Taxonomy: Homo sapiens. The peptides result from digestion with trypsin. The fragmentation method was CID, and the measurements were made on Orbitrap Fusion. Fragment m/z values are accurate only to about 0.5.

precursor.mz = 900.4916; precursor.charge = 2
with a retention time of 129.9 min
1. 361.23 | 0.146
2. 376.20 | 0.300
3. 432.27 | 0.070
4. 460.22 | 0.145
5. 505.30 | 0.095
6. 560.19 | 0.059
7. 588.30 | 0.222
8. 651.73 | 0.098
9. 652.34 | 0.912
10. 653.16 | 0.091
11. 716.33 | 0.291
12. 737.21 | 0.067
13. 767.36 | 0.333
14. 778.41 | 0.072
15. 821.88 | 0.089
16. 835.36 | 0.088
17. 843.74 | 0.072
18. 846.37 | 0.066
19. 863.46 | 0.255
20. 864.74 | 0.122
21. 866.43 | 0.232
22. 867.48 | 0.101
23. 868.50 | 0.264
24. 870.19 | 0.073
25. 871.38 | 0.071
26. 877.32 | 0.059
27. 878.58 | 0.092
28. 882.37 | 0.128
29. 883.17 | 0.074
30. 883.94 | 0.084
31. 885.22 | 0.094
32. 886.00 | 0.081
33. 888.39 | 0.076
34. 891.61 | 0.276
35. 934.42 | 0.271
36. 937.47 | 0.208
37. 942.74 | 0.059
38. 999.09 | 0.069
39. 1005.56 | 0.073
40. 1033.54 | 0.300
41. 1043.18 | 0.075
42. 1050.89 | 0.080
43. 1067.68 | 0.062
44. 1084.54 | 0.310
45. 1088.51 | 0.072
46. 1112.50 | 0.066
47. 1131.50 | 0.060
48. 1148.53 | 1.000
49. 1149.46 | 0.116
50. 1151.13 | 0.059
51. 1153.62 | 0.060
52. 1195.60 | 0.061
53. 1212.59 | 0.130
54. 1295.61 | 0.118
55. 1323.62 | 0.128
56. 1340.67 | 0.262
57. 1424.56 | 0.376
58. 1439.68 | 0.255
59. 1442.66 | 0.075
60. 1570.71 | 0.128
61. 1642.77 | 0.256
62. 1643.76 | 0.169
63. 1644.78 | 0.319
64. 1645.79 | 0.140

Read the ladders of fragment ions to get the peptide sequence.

The neutral mass calculated from the precursor m/z 900.4916 and charge 2+ is 1798.969 Da.

Reading the y ions from the C-terminus, with water plus a proton (19.018) as the start:
y1 376.20: +357.18 = K(+229.16)
y2 505.30: +129.10 = E
y3 652.34: +147.04 = F
y4 767.36: +115.02 = D
y5 866.43: +99.07 = V
y6 937.47: +71.04 = A
y7 1084.54: +147.07 = F
y8 1212.59: +128.05 = Q
y9 1340.67: +128.08 = Q
y10 1439.68: +99.01 = V
Beyond the last y ion, up to the whole peptide (MH+): 360.30 = M with the terminal +229.16

b fragments, read from the N-terminus, starting with one proton (1.007):
b1 361.23: +360.22 = M with the terminal +229.16
b2 460.22: +98.99 = V
b3 588.30: +128.08 = Q
b4 716.33: +128.03 = Q
b5 863.46: +147.13 = F
b6 934.42: +70.96 = A
b7 1033.54: +99.12 = V
b8 1148.53: +114.99 = D
b9 1295.61: +147.08 = F
b10 1424.56: +128.95 = E
Step from the final b ion to the whole peptide (MH+ - H2O): 357.41 = K(+229.16)

For the matched peptide, [TMT6plex]-MVQQFAVDFEK[TMT6plex], the calculated mass is 1798.969 Da.

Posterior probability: 0.99
Explained peaks: {"b8": 1148.53, "y3": 652.34, "b10": 1424.56, "y4": 767.36, "y7": 1084.54, "y1": 376.20, "b7": 1033.54, "b4": 716.33, "precursor-H2O^2": 891.61, "b6": 934.42, "y9": 1340.67, "y10": 1439.68, "b5": 863.46, "y5": 866.43, "b3": 588.30, "y6": 937.47, "b1": 361.23, "b2": 460.22, "y8": 1212.59, "y9-NH3": 1323.62, "b9": 1295.61, "b8 M+1": 1149.46, "y5 M+1": 867.48, "y2": 505.30, "y3 M+1": 653.16, "a7": 1005.56, "a2": 432.27, "b5-NH3": 846.37, "y8-NH3": 1195.60, "b8-NH3": 1131.50, "a3": 560.19}